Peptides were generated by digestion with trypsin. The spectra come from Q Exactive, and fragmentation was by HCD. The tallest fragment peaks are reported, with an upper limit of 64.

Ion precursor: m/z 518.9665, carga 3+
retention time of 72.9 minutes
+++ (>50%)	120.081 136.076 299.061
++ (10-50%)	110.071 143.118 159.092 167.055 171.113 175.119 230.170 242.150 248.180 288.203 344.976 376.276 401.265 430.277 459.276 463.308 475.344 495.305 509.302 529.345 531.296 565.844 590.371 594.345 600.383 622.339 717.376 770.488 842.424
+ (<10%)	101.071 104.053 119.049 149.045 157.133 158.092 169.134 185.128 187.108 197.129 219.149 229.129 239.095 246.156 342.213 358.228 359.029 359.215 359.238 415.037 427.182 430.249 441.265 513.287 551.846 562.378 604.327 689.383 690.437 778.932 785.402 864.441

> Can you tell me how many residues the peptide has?
Its length is 13 residues.

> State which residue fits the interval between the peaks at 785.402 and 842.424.
That is a gap of 57.022, so it matches glycine (G) (residue mass 57.021).

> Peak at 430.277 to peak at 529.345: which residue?
The match is valine (V): gap 99.068, residue mass 99.068.

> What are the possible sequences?
[TMT6plex]-GATYYGIAVALAR [99%]

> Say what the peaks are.
175.12 [y1]; 246.16 [y2]; 359.24 [y3]; 430.28 [y4]; 529.35 [y5]; 600.38 [y6]; 770.49 [y8]; 358.23 [b2]; 459.28 [b3]; 622.34 [b4]; 785.40 [b5]; 842.42 [b6]; 158.09 [y1-NH3]; 229.13 [y2-NH3]; 342.21 [y3-NH3]; 441.27 [b3-H2O]; 604.33 [b4-H2O]; 594.35 [a4]; 513.29 [p-NH3+++]; 242.15 [internal GIA]; 136.08 [Y immonium]; 230.17 [cleaved tag]

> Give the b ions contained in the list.
b2, b3, b4, b5 and b6.

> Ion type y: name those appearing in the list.
y1, y2, y3, y4, y5, y6 and y8.